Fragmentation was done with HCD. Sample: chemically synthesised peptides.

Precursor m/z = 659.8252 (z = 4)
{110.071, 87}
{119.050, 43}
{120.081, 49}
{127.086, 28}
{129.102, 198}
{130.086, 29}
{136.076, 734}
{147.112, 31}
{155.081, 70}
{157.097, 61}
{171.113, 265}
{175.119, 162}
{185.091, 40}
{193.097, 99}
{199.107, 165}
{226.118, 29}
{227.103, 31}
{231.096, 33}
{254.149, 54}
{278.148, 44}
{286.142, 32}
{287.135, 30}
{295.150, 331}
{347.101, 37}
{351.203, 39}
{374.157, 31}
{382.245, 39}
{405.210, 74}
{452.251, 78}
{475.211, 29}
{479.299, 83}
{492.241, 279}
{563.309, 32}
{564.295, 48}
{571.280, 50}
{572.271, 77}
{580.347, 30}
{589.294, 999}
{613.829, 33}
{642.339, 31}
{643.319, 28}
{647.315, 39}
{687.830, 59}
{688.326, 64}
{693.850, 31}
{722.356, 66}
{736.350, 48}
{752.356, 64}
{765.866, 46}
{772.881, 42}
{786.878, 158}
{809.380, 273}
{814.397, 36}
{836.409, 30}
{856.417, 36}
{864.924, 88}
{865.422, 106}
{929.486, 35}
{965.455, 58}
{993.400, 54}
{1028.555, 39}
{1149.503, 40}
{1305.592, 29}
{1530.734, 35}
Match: TPPGVKPPESHVC(+57.02)GEVGVGYPSTER
Certainty: 99%
Modified residues: carbamidomethylation on C13
Intensity explained: 84%
Bond coverage: 16 of 24
Labelled peaks: y5 at 589.294, immonium Y at 136.076, y5²⁺ at 295.150, y4 at 492.241, y7 at 809.380, a2 at 171.113, internal GV-CO at 129.102, b2 at 199.107, y1 at 175.119, b15²⁺ at 786.878, b17²⁺ 13C at 865.422, b17²⁺ at 864.924, immonium H at 110.071, internal PPGVK at 479.299, b5 at 452.251, y5-NH3 at 572.271, y3 at 405.210, internal PG at 155.081, b14²⁺ at 722.356, y6 at 752.356, internal GV at 157.097, internal PGV at 254.149, y5-H2O at 571.280, b11²⁺ at 564.295, b3-H2O at 278.148, internal PS at 185.091, internal PGVK at 382.245, internal PPESHV at 647.315, internal PPGV at 351.203, internal C(+57.02)GE at 347.101, b17-NH3²⁺ at 856.417, b12²⁺ at 613.829, internal TE at 231.096, y5-H2O²⁺ at 286.142, internal PE at 227.103, b13²⁺ at 693.850, b16²⁺ at 836.409, b6 at 580.347, y2-NH3 at 287.135, y4-NH3 at 475.211, internal PG-CO at 127.086